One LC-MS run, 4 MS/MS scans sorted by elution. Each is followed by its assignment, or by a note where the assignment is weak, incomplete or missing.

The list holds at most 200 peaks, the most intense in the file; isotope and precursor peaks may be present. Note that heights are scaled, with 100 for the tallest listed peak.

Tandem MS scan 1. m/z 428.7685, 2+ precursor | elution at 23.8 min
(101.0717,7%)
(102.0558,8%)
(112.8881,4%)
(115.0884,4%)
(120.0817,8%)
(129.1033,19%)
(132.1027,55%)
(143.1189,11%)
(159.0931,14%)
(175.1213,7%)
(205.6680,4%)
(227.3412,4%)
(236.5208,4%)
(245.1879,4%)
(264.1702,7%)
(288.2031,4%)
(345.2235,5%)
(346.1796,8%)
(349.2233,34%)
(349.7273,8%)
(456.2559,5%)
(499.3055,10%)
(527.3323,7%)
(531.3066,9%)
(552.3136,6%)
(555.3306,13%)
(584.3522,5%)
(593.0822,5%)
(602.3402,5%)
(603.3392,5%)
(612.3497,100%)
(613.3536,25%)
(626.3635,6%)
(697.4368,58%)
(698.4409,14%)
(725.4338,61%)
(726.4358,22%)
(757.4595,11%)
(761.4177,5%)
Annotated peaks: 132.1027 [y1]; 245.1879 [y2]; 757.4595 [y7]; 555.3306 [b5]; 612.3497 [b6]; 725.4338 [b7]; 129.1033 [a2]; 527.3323 [a5]; 584.3522 [a6]; 697.4368 [a7]; 456.2559 [internal GREL]; 102.0558 [imm E]; 613.3536 [b6+i]; 698.4409 [a7+i]; 726.4358 [b7+i]
Potential peptides:
1. VGRELGIL	0.98
Elemental formula: C38H69N11O11 | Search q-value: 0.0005 | Observed mass: 855.522 Da | Stretches of unproven order: G2-L5

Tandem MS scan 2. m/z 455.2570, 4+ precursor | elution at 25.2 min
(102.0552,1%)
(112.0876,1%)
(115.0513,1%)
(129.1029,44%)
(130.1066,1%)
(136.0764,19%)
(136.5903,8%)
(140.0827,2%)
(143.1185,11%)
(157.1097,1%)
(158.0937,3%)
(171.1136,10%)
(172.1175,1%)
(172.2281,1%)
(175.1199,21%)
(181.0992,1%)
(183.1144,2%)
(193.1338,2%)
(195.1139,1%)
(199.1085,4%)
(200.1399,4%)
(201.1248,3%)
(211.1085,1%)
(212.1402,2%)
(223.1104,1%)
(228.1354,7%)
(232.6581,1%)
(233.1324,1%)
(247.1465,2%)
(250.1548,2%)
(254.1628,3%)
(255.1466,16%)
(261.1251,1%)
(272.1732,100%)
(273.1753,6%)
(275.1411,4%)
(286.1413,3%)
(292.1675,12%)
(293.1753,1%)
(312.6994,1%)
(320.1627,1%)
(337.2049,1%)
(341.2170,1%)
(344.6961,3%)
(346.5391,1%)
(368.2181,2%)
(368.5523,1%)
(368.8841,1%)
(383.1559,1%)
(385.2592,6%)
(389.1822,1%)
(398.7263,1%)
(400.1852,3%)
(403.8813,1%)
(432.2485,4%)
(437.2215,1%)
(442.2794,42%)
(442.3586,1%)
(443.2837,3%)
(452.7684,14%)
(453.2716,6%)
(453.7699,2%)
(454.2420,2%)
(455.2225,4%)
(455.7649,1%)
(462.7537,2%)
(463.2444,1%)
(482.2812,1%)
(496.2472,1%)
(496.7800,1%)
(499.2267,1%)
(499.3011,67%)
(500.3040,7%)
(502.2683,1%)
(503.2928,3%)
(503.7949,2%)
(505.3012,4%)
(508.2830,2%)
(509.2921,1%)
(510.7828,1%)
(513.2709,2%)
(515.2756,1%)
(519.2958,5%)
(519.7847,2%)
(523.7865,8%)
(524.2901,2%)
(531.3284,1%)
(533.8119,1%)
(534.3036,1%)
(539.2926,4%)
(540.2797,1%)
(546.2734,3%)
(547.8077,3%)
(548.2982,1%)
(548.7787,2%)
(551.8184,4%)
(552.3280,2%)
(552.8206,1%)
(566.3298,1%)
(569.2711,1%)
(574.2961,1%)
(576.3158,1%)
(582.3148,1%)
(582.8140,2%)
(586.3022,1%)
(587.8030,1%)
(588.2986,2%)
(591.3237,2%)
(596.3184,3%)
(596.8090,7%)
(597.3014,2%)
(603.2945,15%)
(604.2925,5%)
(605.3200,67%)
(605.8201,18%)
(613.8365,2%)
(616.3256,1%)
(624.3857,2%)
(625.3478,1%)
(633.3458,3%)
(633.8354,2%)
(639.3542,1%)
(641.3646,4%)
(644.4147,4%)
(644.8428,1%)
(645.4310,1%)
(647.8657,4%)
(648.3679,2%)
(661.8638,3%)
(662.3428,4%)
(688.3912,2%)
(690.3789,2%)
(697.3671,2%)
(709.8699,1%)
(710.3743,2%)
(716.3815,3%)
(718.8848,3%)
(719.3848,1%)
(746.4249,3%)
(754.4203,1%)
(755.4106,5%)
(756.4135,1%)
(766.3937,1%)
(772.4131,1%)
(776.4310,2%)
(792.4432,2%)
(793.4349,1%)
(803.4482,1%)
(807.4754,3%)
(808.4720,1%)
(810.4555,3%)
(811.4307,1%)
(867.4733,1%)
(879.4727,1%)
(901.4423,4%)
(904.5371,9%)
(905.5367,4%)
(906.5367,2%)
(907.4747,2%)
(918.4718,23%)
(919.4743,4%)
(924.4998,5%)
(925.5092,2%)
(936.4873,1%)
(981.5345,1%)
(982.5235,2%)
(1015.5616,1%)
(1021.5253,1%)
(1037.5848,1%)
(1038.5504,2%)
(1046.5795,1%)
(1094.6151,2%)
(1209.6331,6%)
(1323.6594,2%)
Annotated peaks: 531.3284 [y4]; 644.4147 [y5]; 807.4754 [y6]; 904.5371 [y7]; 452.7684 [y7(2+)]; 503.2928 [y8(2+)]; 551.8184 [y9(2+)]; 368.2181 [y9(3+)]; 546.2734 [b4]; 603.2945 [b5]; 716.3815 [b6]; 587.8030 [b10(2+)]; 129.1029 [y1-H2O]; 200.1399 [y3-NH3(2+)]; 539.2926 [b5-CH4SO]; 102.0552 [imm E]; 112.0876 [imm R-NH3]; 136.0764 [imm Y]; 130.1066 [y1-H2O+i]; 368.5523 [y9(3+)+i]; 368.8841 [y9(3+)+2i]; 453.2716 [y7(2+)+i]; 453.7699 [y7(2+)+2i]; 503.7949 [y8(2+)+i]; 604.2925 [b5+i]; 808.4720 [y6+i]; 905.5367 [y7+i]; 906.5367 [y7+2i]
Potential peptides:
1. M(ox)RIEGIPTPYLDRLK	0.90
Elemental formula: C81H136N22O23S | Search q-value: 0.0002 | Observed mass: 1816.999 Da | Stretches of unproven order: M1-E4, D12-K15
Looks chimeric with: YKYNKLNLGDIGGIPR [z=4] - 175.1199 [y1]; 272.1732 [y2]; 292.1675 [b2]; 385.2592 [y3]; 442.2794 [y4]; 499.3011 [y5]; 569.2711 [b4]; 697.3671 [b5]; 810.4555 [b6]; 924.4998 [b7]; 1037.5848 [b8]; 1209.6331 [b10]

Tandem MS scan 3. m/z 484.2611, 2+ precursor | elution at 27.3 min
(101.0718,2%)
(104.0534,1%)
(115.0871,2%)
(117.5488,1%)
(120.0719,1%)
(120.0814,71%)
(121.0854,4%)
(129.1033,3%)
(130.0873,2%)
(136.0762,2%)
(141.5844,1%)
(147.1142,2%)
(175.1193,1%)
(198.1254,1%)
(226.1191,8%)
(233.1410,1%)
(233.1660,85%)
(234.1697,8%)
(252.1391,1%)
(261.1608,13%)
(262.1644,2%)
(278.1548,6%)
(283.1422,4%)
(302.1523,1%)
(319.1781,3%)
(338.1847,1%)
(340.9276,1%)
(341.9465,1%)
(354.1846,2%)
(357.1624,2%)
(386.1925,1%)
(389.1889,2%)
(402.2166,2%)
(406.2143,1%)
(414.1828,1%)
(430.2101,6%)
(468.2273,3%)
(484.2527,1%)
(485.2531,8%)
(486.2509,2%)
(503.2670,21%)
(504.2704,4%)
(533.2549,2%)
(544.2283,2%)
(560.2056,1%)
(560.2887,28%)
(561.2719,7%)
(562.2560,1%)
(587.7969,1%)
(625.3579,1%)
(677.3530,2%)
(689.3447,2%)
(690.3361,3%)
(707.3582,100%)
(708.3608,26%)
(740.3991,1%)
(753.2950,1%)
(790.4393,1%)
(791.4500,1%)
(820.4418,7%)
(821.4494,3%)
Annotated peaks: 147.1142 [y1]; 278.1548 [y2]; 406.2143 [y3]; 503.2670 [y4]; 252.1391 [y4(2+)]; 560.2887 [y5]; 707.3582 [y6]; 354.1846 [y6(2+)]; 820.4418 [y7]; 261.1608 [b2]; 129.1033 [y1-H2O]; 130.0873 [y1-NH3]; 389.1889 [y3-NH3]; 485.2531 [y4-H2O]; 690.3361 [y6-NH3]; 233.1660 [a2]; 198.1254 [internal PQ-CO]; 226.1191 [internal PQ]; 283.1422 [internal GPQ]; 302.1523 [internal FGP]; 357.1624 [internal PQM]; 414.1828 [internal GPQM]; 430.2101 [internal FGPQ]; 101.0718 [imm Q]; 104.0534 [imm M]; 120.0814 [imm F]; 121.0854 [imm F+i]; 234.1697 [a2+i]; 262.1644 [b2+i]; 504.2704 [y4+i]; 708.3608 [y6+i]; 821.4494 [y7+i]
Potential peptides:
1. FIFGPQMK	0.99
Elemental formula: C47H70N10O10S | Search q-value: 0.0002 | Observed mass: 966.508 Da | Stretches of unproven order: none

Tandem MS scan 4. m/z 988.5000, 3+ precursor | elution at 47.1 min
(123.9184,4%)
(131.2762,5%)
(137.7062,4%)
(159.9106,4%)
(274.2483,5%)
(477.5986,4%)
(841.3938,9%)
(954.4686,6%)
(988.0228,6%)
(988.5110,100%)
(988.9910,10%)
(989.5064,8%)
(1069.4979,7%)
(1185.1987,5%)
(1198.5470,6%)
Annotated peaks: 841.3938 [y7]; 1069.4979 [y9]; 1198.5470 [y10]; 954.4686 [b9]
Potential peptides:
1. IEVSAGHPYPVFLGANLEDLGDYMLSR	0.60
Observed mass: 2962.478 Da

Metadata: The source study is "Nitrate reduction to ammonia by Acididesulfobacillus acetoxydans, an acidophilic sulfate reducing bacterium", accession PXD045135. Organism(s): Acididesulfobacillus acetoxydans. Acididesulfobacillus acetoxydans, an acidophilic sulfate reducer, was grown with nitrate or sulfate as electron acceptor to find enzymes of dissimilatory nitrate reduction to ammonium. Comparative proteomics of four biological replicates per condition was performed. Sample details: strain: DSM 29876; material: cells; medium: anoxic basal medium with glycerol and yeast extract; time: mid-exponential phase; treatment: nitrate as electron acceptor (20 mM nitrate). Digest: trypsin. Note that the data were acquired on Orbitrap Exploris 480 with HCD fragmentation.